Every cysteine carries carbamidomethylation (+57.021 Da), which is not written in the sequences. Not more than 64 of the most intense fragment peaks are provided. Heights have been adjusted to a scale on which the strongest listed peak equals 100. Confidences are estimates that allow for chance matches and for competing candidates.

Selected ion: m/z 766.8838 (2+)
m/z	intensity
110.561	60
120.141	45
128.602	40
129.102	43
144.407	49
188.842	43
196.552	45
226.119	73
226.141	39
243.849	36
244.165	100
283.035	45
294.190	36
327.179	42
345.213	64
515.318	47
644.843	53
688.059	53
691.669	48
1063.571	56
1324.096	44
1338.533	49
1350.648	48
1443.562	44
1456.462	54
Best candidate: EDPQNGTYIGLTPK (0.90)
Modified residues: none | Chemical formula: C67H105N17O24 | Explained intensity: 29% | Cleavages seen: 5 of 13 | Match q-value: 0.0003 | Protein: Lysosome membrane protein 2-like (LOC115592573, A0A671V3F1) | Position in protein: 501-514 | Precursor neutral mass: 1531.753 Da
Fragment annotation:
mz,ion
244.165,y2
345.213,y3
515.318,y5
1063.571,y10
644.843,y12^2+
129.102,y1-H2O

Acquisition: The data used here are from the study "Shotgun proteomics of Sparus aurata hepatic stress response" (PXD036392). The sample derives from Sparus aurata. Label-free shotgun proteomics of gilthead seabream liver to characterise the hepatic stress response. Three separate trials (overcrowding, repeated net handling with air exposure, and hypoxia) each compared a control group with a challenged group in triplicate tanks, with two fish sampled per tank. Sample conditions: material: liver; trial: net handling; time: 45 days. Proteolysis was carried out with trypsin. Source instrument: Q Exactive.